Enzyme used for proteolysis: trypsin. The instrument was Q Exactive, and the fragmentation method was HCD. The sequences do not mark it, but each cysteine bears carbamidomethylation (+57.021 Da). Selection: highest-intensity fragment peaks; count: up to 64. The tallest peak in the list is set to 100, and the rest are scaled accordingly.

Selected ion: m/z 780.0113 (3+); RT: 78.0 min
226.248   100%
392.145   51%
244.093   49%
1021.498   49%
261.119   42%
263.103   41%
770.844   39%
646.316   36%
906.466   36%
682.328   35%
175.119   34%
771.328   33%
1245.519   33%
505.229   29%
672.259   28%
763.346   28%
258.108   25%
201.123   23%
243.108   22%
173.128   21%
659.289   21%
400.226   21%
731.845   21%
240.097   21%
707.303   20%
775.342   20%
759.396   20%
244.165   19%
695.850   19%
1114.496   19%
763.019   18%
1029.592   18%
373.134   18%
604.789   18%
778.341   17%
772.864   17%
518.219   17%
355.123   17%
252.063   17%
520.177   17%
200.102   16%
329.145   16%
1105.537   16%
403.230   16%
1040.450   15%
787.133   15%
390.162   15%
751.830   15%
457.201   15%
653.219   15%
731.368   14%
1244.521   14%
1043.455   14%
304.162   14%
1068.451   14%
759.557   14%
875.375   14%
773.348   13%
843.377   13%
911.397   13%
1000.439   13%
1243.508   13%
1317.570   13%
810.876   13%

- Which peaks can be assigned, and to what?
  y(2) +QN	261.119
y(3) +E	390.162
y(4) +Q	518.219
b(2) +FD	263.103
b(3) +E	392.145
b(4) +L	505.229
b(6) +MA	707.303
b(7) +A	778.341
b(14)++	775.342
b(16)++ +AE	875.375
y(2)-H2O	243.108
y(2)-NH3	244.093
y(3)-NH3	373.134
y(7)-H2O	771.328
int. EAQ	329.145
int. AQEQ	457.201

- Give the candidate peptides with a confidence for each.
  FDELMAAANEEKEAAEAQEQN, probability 0.99

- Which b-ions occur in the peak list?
  b2, b3, b4, b6, b7, b14 and b16.

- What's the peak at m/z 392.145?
  The ion observed at m/z 392.145 is b(3). It represents the first 3 residues (FDE), charge 1+.

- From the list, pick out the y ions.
  y2, y3 and y4.

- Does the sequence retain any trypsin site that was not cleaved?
  Total missed: 1 (after K12).